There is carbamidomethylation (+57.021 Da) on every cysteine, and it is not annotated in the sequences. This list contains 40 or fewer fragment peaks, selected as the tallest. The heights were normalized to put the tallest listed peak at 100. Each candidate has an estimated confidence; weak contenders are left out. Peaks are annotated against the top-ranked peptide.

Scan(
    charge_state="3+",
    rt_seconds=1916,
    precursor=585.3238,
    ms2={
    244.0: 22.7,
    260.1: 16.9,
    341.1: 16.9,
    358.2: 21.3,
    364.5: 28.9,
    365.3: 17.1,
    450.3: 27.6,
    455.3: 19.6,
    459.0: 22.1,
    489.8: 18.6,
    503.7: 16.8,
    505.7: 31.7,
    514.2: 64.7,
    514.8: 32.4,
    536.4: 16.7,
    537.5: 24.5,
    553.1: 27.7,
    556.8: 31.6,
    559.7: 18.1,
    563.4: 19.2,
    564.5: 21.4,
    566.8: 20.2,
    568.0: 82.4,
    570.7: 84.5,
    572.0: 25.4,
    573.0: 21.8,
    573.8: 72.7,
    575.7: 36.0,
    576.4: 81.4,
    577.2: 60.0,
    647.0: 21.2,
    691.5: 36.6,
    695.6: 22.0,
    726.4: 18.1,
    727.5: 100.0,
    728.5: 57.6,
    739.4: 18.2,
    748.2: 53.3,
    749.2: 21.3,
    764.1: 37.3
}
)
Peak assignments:
y2: 260.1
y6: 727.5
y6^2: 364.5
y11^2: 647.0
y12^2: 695.6
y13^2: 764.1
b9^2: 450.3
b10^2: 514.2
b13^2: 691.5
b14^2: 748.2
y6 M+1: 728.5
Best match: GAVHPHTAQQPQELKI (very likely)
Elemental formula: C77H124N24O23 | Calculated mass: 1752.9271 Da | Share of listed intensity explained: 34% | Observed mass: 1752.950 Da

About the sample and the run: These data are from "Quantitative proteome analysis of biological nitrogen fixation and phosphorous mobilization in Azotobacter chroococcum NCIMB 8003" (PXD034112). The digestion used trypsin. Fragment spectra were generated by CID and measured on Orbitrap Fusion. Fragment masses are of low resolution, good to about 0.5 m/z.